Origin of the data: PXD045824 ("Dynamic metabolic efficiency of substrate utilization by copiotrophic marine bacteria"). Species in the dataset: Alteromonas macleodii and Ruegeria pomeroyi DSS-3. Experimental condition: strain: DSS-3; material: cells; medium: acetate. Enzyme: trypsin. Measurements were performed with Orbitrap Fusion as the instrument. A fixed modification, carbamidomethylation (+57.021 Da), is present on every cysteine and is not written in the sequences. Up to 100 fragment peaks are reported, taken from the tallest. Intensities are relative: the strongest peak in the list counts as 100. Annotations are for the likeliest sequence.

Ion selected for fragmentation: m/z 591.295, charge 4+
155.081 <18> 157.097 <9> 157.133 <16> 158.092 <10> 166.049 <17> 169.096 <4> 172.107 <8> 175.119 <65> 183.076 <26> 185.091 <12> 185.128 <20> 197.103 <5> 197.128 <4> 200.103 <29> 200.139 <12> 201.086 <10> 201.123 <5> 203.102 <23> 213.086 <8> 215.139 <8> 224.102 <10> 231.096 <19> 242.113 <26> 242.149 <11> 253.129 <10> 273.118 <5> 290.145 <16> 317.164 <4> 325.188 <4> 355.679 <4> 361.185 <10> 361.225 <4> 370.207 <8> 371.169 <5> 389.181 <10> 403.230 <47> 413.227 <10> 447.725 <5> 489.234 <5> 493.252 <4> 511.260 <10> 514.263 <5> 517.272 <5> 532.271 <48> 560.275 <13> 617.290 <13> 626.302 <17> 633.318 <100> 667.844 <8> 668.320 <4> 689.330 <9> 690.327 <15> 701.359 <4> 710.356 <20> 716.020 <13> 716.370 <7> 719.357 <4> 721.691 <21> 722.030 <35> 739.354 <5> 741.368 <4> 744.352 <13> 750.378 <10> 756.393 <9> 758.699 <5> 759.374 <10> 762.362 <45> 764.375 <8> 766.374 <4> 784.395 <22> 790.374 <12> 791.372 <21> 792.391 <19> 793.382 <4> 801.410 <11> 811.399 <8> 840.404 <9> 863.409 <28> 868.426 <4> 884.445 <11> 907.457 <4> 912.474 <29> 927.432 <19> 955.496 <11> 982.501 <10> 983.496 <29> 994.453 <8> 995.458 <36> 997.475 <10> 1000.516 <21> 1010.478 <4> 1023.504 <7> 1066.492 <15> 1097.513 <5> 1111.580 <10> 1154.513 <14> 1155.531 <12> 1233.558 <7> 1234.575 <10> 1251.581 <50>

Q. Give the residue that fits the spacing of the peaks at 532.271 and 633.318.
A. The two peaks differ by 101.047; this matches threonine (T), residue mass 101.048.

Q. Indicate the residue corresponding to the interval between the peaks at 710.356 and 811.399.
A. A gap of 101.043 fits threonine (T), residue mass 101.048.

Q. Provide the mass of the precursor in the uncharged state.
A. Using (m/z − 1.00728) × 4, the mass is 2361.151 Da.

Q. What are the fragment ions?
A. 155.08 int(PG), 158.09 y1-NH3, 169.10 int(PA), 172.11 a2, 175.12 y1, 183.08 b2-NH3, 185.09 int(TT-H2O), 200.10 b2, 200.14 int(AK), 201.09 int(AE), 203.10 int(TT), 213.09 int(ET-H2O), 224.10 int(PGS-H2O), 231.10 int(ET), 242.11 int(PGS), 273.12 y2-NH3, 290.15 y2, 317.16 y5++, 355.68 b7++, 370.21 int(KPGS), 389.18 int(PGSF), 403.23 y3, 413.23 b4, 447.73 b9-H2O++, 493.25 b5-NH3, 514.26 y4-H2O, 532.27 y4, 617.29 y11-H2O++, 626.30 y11++, 633.32 y5, 667.84 b14-H2O++, 710.36 b7, 721.69 y20+++, 722.03 y20+++ M+1, 741.37 b15-H2O++, 744.35 y6-H2O, 750.38 b15++, 762.36 y6, 764.38 y21+++, 792.39 b16-NH3++, 793.38 b8-H2O, 811.40 b8, 863.41 y7, 955.50 a10, 983.50 b10, 1010.48 y8, 1097.51 y9, 1111.58 b11, 1154.51 y10, 1233.56 y11-H2O, 1251.58 y11

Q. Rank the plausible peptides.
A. AQGRPAETTAKPGSFTETELDR
P(correct): 99%

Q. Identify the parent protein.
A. Molybdopterin-synthase adenylyltransferase (SPO0410, Q5LWD2, Ruegeria pomeroyi), residues 84 to 105.

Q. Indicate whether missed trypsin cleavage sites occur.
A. No missed cleavages.

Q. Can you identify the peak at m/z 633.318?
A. The signal at m/z 633.318 is annotated y5: the last 5 residues (TELDR), charge 1+.